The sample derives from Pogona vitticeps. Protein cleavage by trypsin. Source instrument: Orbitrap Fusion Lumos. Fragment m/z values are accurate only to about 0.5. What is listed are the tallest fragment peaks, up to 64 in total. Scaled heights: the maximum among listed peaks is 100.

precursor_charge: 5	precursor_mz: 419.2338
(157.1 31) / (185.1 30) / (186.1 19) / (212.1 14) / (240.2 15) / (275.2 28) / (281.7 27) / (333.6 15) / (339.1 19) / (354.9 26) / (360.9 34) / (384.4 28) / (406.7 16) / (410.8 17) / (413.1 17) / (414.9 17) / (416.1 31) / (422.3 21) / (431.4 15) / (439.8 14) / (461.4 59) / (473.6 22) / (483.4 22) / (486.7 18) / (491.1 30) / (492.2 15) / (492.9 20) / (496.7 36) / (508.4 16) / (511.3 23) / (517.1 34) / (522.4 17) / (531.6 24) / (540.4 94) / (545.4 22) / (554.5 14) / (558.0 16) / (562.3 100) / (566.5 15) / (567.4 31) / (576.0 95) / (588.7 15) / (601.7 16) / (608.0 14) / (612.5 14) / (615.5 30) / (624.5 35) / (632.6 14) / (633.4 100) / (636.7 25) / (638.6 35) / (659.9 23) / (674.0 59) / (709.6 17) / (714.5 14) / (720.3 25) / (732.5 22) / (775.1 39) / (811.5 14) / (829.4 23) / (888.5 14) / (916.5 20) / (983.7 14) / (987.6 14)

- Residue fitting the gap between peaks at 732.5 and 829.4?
  The residue mass of proline (P) is 97.1, which matches the gap of 96.9.

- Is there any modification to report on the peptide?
  No, none to report.

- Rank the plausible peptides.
  - IASSGKPEKPNPGPVATGEKK (confidence 0.99)

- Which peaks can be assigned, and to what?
  157.1 (a2) | 185.1 (b2) | 275.2 (y2) | 281.7 (y5++) | 461.4 (y4) | 517.1 (y15+++) | 562.3 (y5) | 608.0 (y18+++) | 632.6 (b13++) | 633.4 (y6) | 732.5 (y7) | 775.1 (y15++) | 829.4 (y8) | 983.7 (y10)

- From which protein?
  Cell cycle exit and neuronal differentiation protein 1 (CEND1, A0ABM5F8I4), residues 17 to 37.

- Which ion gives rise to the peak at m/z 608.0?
  At m/z 608.0 the ion is y18+++, which denotes the last 18 residues (SGKPEKPNPGPVATGEKK), charge 3+.

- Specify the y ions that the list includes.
  y2, y4, y5, y6, y7, y8, y10, y15 and y18.

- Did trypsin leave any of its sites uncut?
  Number missed: 1, directly after K20.